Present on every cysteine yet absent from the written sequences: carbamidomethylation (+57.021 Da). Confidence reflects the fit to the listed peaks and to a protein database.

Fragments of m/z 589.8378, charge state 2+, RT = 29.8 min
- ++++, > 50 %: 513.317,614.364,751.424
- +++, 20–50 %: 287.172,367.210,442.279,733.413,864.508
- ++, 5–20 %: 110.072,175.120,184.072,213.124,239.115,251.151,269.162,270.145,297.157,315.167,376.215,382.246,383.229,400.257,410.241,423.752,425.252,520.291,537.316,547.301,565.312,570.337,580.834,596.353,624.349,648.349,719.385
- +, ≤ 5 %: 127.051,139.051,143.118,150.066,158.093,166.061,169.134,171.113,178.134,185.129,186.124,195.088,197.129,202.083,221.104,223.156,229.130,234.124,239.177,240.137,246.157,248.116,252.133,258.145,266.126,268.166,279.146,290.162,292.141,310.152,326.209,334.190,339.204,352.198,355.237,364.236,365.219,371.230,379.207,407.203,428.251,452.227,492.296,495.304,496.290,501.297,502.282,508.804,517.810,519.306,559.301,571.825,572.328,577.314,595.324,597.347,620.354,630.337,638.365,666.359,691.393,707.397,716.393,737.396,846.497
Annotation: y6+ (614.36); y7+ (751.42); y5+ (513.32); a4+ (287.17); y4+ (442.28); y8+ (864.51); y7-H2O++ (367.21); y7-H2O+ (733.41); b4+ (315.17); y1+ (175.12); immonium H (110.07); b3-H2O+ (184.07); LH internal (251.15); a5+ (400.26); y7++ (376.22); b6+ (565.31); a6+ (537.32); HT internal (239.12); y4-NH3+ (425.25); TAP internal (270.15); b6-H2O+ (547.30); y6-H2O+ (596.35); b5-H2O+ (410.24); y8-H2O++ (423.75); parent-H2O++ (580.83); b7-H2O+ (648.35); b8-H2O+ (719.39); b4-H2O+ (297.16); b8+ (737.40); b3+ (202.08); y8-H2O+ (846.50); HTAP internal (407.20); APV internal (268.17); b7+ (666.36); SGL internal (258.15); y1-NH3+ (158.09); TAP-H2O internal (252.13); y2-NH3+ (229.13); b5+ (428.25); LH-CO internal (223.16); y5-NH3+ (496.29); PV-CO internal (169.13); PV internal (197.13); y2+ (246.16); GL-CO internal (143.12); LHT internal (352.20); y10++ (517.81); HTA internal (310.15); GL internal (171.11); SGL-H2O internal (240.14); b2-H2O+ (127.05); LLH internal (364.24); HTA-H2O internal (292.14); LHT-H2O internal (334.19); SGLL internal (371.23); a7+ (638.37); HT-H2O internal (221.10); y10-H2O++ (508.80); APVA internal (339.20)
Match: GSGLLHTAPVAR (almost certain)
PTMs: none | Protein: Malonate--CoA ligase ACSF3, mitochondrial (ACSF3, Q4G176) | Position in protein: 28-39 | Taxon: Homo sapiens

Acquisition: The biological source of the sample is Homo sapiens. Protein cleavage by trypsin. Peptides were fragmented with HCD.